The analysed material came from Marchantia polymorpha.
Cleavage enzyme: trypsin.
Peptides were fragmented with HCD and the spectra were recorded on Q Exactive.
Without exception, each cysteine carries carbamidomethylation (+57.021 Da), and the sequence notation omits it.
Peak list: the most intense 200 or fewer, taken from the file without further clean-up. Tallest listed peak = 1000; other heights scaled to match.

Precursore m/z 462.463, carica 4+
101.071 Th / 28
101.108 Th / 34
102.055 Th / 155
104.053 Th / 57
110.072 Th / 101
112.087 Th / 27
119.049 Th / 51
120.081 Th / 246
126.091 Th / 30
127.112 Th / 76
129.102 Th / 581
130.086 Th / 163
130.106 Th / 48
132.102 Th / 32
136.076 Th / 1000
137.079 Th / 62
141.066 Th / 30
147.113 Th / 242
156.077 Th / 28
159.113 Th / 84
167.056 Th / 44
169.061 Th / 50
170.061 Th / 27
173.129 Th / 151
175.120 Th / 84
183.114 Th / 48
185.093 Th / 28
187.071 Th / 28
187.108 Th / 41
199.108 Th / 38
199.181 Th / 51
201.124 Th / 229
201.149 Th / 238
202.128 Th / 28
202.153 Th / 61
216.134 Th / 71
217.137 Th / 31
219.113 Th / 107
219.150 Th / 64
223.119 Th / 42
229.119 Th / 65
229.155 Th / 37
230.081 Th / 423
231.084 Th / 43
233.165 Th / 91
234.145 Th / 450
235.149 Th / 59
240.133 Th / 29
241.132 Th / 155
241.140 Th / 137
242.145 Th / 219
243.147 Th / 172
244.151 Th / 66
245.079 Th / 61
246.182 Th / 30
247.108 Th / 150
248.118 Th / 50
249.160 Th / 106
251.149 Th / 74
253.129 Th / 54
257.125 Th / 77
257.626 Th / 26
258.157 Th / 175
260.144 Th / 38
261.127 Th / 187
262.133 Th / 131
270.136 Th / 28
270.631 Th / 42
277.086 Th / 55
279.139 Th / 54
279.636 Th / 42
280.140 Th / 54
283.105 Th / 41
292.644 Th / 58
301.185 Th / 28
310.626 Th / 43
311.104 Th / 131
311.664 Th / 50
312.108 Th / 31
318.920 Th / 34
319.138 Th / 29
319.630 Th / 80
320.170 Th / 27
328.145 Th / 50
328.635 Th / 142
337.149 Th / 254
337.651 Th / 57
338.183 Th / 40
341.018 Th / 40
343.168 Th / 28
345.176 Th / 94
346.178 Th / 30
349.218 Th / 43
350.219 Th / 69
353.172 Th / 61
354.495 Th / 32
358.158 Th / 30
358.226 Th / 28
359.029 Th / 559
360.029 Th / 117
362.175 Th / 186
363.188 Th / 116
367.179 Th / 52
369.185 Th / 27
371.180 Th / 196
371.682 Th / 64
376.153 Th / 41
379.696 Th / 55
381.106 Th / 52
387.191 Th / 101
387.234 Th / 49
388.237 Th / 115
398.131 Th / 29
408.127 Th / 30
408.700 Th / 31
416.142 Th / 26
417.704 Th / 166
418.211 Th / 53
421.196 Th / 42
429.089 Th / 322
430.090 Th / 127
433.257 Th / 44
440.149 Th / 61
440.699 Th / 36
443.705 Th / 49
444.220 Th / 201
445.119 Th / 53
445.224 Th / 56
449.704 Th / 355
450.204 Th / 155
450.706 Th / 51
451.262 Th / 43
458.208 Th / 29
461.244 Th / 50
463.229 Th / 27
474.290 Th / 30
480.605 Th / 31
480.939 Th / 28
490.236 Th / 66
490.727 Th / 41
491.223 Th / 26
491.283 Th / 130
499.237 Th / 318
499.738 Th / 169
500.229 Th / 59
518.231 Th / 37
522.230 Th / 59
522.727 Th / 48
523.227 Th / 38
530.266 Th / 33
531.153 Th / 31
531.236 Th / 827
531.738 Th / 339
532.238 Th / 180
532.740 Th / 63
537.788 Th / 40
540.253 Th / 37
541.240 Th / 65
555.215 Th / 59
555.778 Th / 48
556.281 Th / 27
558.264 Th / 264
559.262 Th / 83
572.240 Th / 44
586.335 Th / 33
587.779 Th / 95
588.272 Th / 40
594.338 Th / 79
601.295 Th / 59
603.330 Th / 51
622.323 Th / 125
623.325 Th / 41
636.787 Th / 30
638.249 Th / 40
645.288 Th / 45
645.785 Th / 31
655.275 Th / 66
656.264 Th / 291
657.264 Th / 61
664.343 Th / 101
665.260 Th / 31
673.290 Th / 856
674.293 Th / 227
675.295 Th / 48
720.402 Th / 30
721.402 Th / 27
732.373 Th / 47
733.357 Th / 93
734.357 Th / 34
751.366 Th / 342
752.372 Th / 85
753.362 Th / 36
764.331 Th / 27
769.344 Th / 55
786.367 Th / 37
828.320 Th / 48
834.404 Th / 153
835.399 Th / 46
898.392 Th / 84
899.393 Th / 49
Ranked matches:
1) TREGNDLYM[Oxidation]EMKESK: 99%
Modified residues: oxidation on M9 | Calculated monoisotopic mass: 1845.8237 Da | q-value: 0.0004 | Protein match: ATP synthase subunit beta, chloroplastic (atpB, P06284) | Location: 204-218 | Organism: Marchantia polymorpha | Precursor neutral mass: 1845.823 Da
Explained peaks:
K immonium	101.11
E immonium	102.06
M immonium	104.05
R-NH3 immonium	112.09
y1-H2O	129.10
y1-NH3	130.09
y1-H2O 13C	130.11
Y immonium	136.08
Y immonium 13C	137.08
y1	147.11
internal-EG-H2O	169.06
internal-EG	187.07
internal-DL-CO	201.12
internal-DL-CO 13C	202.13
y2-H2O	216.13
internal-DL	229.12
y2	234.15
y2 13C	235.15
b2-NH3	241.13
b2	258.16
internal-MK	260.14
b5-H2O++	270.63
internal-M[Oxidation]E	277.09
b5++	279.64
internal-YM[Oxidation]	311.10
y5++	311.66
internal-YM[Oxidation] 13C	312.11
b6-H2O++	328.15
b6-NH3++	328.64
b6++	337.15
b6++ 13C	337.65
y3-H2O	345.18
y3-H2O 13C	346.18
y8+++	354.50
y3	363.19
y6-H2O++	367.18
b3-H2O	369.19
internal-M[Oxidation]EM	408.13
internal-EGND	416.14
y7-CH4SO++	417.70
internal-YM[Oxidation]E	440.15
y7-H2O++	440.70
b4	444.22
b4 13C	445.22
y7++	449.70
y7++ 13C	450.20
y7++ 13C2	450.71
p-NH3++++	458.21
y4	491.28
y8-CH4SO++	499.24
y8-CH4SO++ 13C	499.74
internal-EMKE	518.23
y8-H2O++	522.23
y8-H2O++ 13C	522.73
y8-H2O++ 13C2	523.23
a5	530.27
y8++	531.24
y8++ 13C	531.74
y8++ 13C2	532.24
y8++ 13C3	532.74
b5-H2O	540.25
b5-NH3	541.24
y9-CH4SO++	555.78
y9-CH4SO++ 13C	556.28
b5	558.26
b5 13C	559.26
y9++	587.78
y5	622.32
y5 13C	623.33
y10++	645.29
y10++ 13C	645.79
b6-H2O	655.28
b6-NH3	656.26
b6-NH3 13C	657.26
b6	673.29
b6 13C	674.29
b6 13C2	675.30
y6-H2O	733.36
y6-H2O 13C	734.36
y6	751.37
y6 13C	752.37
b7-NH3	769.34
b7	786.37
y7-CH4SO	834.40